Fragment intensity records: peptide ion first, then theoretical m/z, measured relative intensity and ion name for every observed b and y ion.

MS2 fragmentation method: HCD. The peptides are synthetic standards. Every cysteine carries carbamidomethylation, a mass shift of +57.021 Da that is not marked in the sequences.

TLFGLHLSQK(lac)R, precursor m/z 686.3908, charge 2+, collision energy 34
175.119 = 234 = y1
215.139 = 438 = b2
362.207 = 44 = b3
375.235 = 61 = y2
419.229 = 183 = b4
420.738 = 579 = y6^2+
477.280 = 77 = y7^2+
503.294 = 102 = y3
505.791 = 180 = y8^2+
532.313 = 35 = b5
579.325 = 606 = y9^2+
590.326 = 736 = y4
635.867 = 119 = y10^2+
669.372 = 130 = b6
703.410 = 843 = y5
782.456 = 71 = b7
840.469 = 999 = y6
869.488 = 23 = b8
953.553 = 163 = y7
997.547 = 13 = b9
1010.574 = 639 = y8
1157.643 = 656 = y9
1197.663 = 20 = b10

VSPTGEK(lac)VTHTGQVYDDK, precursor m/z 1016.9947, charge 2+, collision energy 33
147.113 = 204 = y1
187.108 = 67 = b2
262.140 = 812 = y2
377.167 = 405 = y3
486.256 = 41 = b9^2+
540.230 = 569 = y4
571.272 = 70 = b6
605.309 = 60 = b11^2+
639.298 = 289 = y5
731.862 = 47 = y12^2+
767.357 = 47 = y6
771.388 = 187 = b7
824.378 = 346 = y7
824.894 = 270 = y14^2+
870.457 = 65 = b8
875.418 = 152 = y15^2+
923.945 = 999 = y16^2+
925.426 = 514 = y8
967.461 = 290 = y17^2+
1062.485 = 505 = y9
1163.533 = 847 = y10
1209.611 = 113 = b11
1262.601 = 414 = y11
1394.691 = 159 = b13
1462.717 = 291 = y12
1493.759 = 94 = b14
1591.760 = 91 = y13
1648.781 = 219 = y14
1771.850 = 110 = b16
1846.882 = 106 = y16

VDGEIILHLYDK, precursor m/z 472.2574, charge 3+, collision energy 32
147.113 = 356 = y1
215.103 = 469 = b2
262.140 = 360 = y2
272.124 = 92 = b3
338.177 = 41 = y5^2+
394.719 = 108 = y6^2+
401.167 = 63 = b4
425.203 = 270 = y3
451.261 = 324 = y7^2+
507.803 = 237 = y8^2+
538.287 = 355 = y4
577.316 = 30 = b10^2+
600.835 = 281 = y10^2+
627.335 = 11 = b6
658.348 = 236 = y11^2+
675.346 = 689 = y5
788.430 = 999 = y6
901.514 = 793 = y7
1014.598 = 251 = y8
1143.641 = 22 = y9